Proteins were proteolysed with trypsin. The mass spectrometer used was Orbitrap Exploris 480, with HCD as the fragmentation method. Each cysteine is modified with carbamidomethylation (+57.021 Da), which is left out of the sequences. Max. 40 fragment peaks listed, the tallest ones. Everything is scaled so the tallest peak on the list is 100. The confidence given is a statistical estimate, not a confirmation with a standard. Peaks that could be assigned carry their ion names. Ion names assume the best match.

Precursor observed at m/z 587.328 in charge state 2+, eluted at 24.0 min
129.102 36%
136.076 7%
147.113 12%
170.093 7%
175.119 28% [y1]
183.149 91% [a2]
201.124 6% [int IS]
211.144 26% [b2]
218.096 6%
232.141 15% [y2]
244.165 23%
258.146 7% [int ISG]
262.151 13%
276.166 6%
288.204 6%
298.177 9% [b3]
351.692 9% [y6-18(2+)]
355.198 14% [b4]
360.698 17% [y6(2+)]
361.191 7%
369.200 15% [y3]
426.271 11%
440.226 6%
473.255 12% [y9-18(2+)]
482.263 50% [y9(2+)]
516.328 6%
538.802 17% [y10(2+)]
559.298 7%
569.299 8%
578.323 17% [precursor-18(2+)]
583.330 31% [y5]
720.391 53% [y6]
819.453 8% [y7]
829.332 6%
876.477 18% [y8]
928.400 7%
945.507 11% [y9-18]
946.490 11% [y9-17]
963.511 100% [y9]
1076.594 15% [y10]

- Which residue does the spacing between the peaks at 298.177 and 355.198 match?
  The separation is 57.021, consistent with glycine (G) at residue mass 57.021.

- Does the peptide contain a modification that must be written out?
  No, none.

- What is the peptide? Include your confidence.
  PISGVHTLHGR, high

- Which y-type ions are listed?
  y1, y2, y3, y5, y6, y7, y8, y9 and y10.

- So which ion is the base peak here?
  The m/z 963.511 peak is y9, meaning the last 9 residues (SGVHTLHGR), charge 1+.

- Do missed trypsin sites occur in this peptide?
  No missed sites.

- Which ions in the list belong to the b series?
  b2, b3 and b4.